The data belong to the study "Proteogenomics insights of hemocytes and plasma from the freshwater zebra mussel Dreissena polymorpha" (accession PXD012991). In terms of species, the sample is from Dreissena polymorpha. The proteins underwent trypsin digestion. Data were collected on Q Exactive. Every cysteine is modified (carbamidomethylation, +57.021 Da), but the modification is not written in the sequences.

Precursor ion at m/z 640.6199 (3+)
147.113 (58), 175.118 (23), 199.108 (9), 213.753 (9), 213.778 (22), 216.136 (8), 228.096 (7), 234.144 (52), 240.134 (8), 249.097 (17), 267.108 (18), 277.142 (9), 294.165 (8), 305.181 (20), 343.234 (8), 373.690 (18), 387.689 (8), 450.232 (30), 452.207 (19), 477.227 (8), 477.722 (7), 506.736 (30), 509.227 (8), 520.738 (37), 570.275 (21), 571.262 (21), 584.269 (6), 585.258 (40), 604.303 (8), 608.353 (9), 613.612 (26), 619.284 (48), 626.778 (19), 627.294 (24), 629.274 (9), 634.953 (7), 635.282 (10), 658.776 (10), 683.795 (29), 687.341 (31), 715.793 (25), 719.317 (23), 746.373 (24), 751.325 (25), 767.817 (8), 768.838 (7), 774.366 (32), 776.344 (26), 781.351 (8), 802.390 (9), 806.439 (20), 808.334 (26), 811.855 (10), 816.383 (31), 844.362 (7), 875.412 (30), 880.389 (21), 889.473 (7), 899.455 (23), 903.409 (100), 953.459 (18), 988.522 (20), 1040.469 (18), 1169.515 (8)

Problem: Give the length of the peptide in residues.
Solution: Length: 16 residues.

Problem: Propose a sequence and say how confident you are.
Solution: HRFEGFEHEM(ox)NANASK
Confidence: almost certain, 99%
Lower-ranked matches: none found

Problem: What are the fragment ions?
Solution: 147.113 is y1; 216.136 is y2-H2O; 234.144 is y2; 249.097 is int. EH-H2O; 267.108 is int. EH; 277.142 is b2-NH3; 294.165 is b2; 305.181 is y3; 387.689 is b6^2+; 452.207 is b7^2+; 477.227 is y9-CH4SO^2+; 509.227 is y9^2+; 520.738 is b8^2+; 570.275 is b4; 585.258 is b9^2+; 604.303 is y6; 619.284 is p-CH4SO^3+; 627.294 is b5; 634.953 is p-NH3^3+; 658.776 is b10^2+; 687.341 is y7-CH4SO; 715.793 is b11^2+; 746.373 is a6; 751.325 is b12^2+; 774.366 is b6; 808.334 is b13^2+; 816.383 is y8-CH4SO; 875.412 is a7; 880.389 is y8; 903.409 is b7; 1040.469 is b8; 1169.515 is b9

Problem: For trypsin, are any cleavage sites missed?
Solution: 1, namely after R2.

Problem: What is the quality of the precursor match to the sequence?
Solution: The deviation from the calculated m/z of 640.6200 is -0.1 ppm.